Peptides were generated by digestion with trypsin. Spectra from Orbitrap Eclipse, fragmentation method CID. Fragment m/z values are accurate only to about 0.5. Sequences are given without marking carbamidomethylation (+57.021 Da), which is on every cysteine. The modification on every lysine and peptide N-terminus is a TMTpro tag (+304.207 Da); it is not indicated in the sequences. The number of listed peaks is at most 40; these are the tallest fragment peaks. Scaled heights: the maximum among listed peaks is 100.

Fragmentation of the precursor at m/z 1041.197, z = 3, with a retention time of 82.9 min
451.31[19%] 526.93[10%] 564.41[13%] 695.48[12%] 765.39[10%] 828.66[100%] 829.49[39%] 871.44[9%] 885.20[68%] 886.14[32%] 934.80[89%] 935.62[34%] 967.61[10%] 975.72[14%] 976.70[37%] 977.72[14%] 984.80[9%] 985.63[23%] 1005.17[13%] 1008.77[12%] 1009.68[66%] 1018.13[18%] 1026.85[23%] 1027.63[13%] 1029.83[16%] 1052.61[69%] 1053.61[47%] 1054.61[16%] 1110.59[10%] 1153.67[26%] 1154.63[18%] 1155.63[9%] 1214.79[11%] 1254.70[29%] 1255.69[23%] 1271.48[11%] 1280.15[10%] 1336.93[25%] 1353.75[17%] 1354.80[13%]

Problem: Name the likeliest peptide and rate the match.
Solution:
* EM(ox)LAGCGAGTCQVIVTTPMEMLK 0.99

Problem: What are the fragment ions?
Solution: 451.31: y1 | 526.93: y6(2+) | 564.41: y2 | 695.48: y3 | 765.39: b4 | 828.66: b13(2+) | 885.20: b14(2+) | 934.80: b15(2+) | 1052.61: y6 | 1053.61: y6+i | 1110.59: b8 | 1153.67: y7 | 1154.63: y7+i | 1214.79: y20(2+) | 1254.70: y8 | 1255.69: y8+i | 1271.48: y21(2+) | 1353.75: y9 | 1354.80: y9+i

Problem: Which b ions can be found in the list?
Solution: b4, b8, b13, b14 and b15.

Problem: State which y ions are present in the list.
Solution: y1, y2, y3, y6, y7, y8, y9, y20 and y21.